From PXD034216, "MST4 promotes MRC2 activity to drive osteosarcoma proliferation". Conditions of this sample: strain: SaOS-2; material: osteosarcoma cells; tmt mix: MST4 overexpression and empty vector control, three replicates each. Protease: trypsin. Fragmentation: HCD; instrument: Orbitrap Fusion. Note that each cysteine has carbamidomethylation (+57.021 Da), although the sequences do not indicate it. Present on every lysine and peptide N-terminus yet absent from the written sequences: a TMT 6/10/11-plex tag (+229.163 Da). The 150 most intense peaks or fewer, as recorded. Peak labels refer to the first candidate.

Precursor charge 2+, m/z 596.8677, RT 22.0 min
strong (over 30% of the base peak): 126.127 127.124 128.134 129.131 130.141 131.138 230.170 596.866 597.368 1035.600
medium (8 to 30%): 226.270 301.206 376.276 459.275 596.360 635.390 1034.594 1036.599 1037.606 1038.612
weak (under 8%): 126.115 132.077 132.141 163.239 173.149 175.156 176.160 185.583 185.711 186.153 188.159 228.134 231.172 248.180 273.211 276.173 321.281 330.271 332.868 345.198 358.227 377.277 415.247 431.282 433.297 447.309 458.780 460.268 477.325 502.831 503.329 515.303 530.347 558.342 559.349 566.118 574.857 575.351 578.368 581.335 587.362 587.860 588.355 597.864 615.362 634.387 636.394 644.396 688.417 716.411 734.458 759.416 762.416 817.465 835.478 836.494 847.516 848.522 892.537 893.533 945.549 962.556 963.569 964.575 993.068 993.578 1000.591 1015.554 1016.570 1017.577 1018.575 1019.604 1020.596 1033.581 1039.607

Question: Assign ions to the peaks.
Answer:
m/z 126.115: reporter ion
m/z 126.127: reporter ion
m/z 127.124: reporter ion
m/z 128.134: reporter ion
m/z 129.131: reporter ion
m/z 130.141: reporter ion
m/z 131.138: reporter ion
m/z 132.141: reporter ion isotope
m/z 230.170: whole tag
m/z 231.172: whole tag isotope
m/z 273.211: a1
m/z 301.206: b1
m/z 358.227: b2
m/z 376.276: y1
m/z 377.277: y1 isotope
m/z 431.282: a3
m/z 459.275: b3
m/z 477.325: y2
m/z 530.347: a4
m/z 558.342: b4
m/z 559.349: b4 isotope
m/z 578.368: y3
m/z 587.860: prec-H2O(2+)
m/z 596.866: prec(2+)
m/z 597.368: prec(2+) isotope
m/z 597.864: prec(2+) 2nd isotope
m/z 615.362: b5
m/z 635.390: y4
m/z 636.394: y4 isotope
m/z 688.417: a6
m/z 716.411: b6
m/z 734.458: y5
m/z 817.465: b7

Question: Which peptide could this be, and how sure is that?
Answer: AGTVGTTK
How sure: 99%
Close rivals: n/a

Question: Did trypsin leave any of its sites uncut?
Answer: The peptide contains none.

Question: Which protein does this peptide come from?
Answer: Phosphatase and actin regulator 2 (PHACTR2, O75167), residues 258 to 265.